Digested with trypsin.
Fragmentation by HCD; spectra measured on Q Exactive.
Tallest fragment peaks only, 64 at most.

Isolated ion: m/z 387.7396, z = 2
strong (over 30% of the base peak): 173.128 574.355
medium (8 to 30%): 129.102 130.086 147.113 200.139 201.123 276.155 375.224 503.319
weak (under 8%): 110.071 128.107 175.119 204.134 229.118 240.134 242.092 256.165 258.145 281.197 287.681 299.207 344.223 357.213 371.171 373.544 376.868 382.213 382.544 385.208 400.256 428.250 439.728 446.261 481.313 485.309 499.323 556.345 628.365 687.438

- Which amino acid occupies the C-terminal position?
  The residue is lysine (K).

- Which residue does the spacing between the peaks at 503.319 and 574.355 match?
  Taking the difference yields 71.036, in agreement with alanine (A), residue mass 71.037.

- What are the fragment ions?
  y1 = 147.113, y2 = 276.155, y3 = 375.224, y4 = 503.319, y5 = 574.355, y5^2 = 287.681, y6 = 687.438, y6^2 = 344.223, b2 = 201.123, b4 = 400.256, b5 = 499.323, b6 = 628.365, y1-H2O = 129.102, y1-NH3 = 130.086, y2-H2O = 258.145, y3-H2O = 357.213, y4-H2O = 485.309, y5-H2O = 556.345, b5-H2O = 481.313, a2 = 173.128, int AK = 200.139, int VE = 229.118, int AKV = 299.207, int AKVE = 428.250

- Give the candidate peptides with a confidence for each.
  SLAKVEK [99%]

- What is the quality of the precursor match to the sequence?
  Computed m/z 387.7396, giving -0.1 ppm error.

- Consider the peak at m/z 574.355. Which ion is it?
  Ion y5 is the peak at m/z 574.355: the last 5 residues (AKVEK), charge 1+.

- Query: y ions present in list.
  y1, y2, y3, y4, y5 and y6.

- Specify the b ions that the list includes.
  b2, b4, b5 and b6.